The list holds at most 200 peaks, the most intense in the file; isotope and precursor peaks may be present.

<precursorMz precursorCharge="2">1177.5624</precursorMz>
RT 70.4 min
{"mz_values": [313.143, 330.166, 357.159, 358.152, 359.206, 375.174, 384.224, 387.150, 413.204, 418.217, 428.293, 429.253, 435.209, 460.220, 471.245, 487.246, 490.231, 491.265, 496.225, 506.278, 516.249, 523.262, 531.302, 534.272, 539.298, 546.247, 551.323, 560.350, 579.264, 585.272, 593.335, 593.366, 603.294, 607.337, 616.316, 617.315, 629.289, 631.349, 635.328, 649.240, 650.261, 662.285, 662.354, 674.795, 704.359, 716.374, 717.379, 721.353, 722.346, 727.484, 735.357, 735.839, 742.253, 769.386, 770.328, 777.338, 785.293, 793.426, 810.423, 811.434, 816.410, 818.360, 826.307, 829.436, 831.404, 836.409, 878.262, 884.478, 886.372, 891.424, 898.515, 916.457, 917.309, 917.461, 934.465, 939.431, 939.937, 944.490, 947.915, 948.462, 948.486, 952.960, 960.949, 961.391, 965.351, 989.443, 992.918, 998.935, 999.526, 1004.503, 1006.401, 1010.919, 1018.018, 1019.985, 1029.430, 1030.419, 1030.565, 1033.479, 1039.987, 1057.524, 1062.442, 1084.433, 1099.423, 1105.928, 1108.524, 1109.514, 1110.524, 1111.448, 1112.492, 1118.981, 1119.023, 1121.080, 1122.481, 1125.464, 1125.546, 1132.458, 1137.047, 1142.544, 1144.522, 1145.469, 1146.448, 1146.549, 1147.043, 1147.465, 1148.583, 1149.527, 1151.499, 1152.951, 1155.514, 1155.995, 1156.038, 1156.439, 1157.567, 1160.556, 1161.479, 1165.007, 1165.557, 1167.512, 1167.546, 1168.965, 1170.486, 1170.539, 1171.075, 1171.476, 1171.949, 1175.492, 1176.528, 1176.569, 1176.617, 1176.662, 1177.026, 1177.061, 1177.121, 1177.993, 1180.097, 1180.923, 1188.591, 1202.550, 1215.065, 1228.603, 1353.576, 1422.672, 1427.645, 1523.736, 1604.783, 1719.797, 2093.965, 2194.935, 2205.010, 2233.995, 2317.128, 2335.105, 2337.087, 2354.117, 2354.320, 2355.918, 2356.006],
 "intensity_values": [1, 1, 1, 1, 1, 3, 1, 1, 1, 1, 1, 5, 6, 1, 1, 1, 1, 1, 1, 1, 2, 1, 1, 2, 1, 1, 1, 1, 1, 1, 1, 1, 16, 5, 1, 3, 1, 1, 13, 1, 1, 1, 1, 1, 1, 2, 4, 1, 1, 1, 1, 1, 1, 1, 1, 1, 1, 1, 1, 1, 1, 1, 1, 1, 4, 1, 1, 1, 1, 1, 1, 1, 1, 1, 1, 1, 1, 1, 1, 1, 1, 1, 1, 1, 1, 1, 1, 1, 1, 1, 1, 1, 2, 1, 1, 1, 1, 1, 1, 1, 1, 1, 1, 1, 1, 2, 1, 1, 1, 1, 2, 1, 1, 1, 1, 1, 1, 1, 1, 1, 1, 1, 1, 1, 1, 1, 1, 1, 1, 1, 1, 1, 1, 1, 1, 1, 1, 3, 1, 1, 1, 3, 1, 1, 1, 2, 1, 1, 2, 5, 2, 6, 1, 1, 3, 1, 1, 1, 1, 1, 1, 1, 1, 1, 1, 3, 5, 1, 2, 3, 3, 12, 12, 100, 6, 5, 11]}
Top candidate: FIC(pam)VTPTTC(pam)SNTIDLPM(ox)SPR (90%)
Modified residues: propionamide on C3, propionamide on C9 and oxidation on M17
Explained intensity: 45%
Bonds covered: 11 of 19
Protein match: Signal transducer and activator of transcription 3 (STAT3, P40763)
Protein positions: 710-729
Measured neutral mass: 2353.110 Da
Stretches of unproven order: F1-I2, P6-T8, S10-T12, P16-M17, S18-R20
Fragment matches: 2354.117 [precursor], 603.294 [y5], 635.328 [b5], 435.209 [b3], 2093.965 [y18], 831.404 [y7], 1719.797 [y15], 617.315 [b5-H2O], 716.374 [y6], 534.272 [b4], 934.465 [b8], 944.490 [y8], 1523.736 [b13], 506.278 [a4], 1108.524 [b9], 539.298 [y5-CH4SO], 359.206 [y3], 1228.603 [y11-H2O], 1142.544 [y10-NH3], 916.457 [b8-H2O], 585.272 [y5-H2O], 330.166 [int TID]

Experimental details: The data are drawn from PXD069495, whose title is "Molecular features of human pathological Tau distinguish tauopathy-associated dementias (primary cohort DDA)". Sampled organism(s): Homo sapiens. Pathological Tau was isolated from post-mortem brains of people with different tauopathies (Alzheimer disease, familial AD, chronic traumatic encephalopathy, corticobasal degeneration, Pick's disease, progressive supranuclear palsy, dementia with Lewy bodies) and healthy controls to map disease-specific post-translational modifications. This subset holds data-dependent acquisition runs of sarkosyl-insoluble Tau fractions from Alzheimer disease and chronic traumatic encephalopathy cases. Recorded for this sample: material: cerebral cortex; clinical group: chronic traumatic encephalopathy; extract: sarkosyl-insoluble fraction. Peptides were generated by digestion with trypsin. Instrument for these spectra: timsTOF Pro.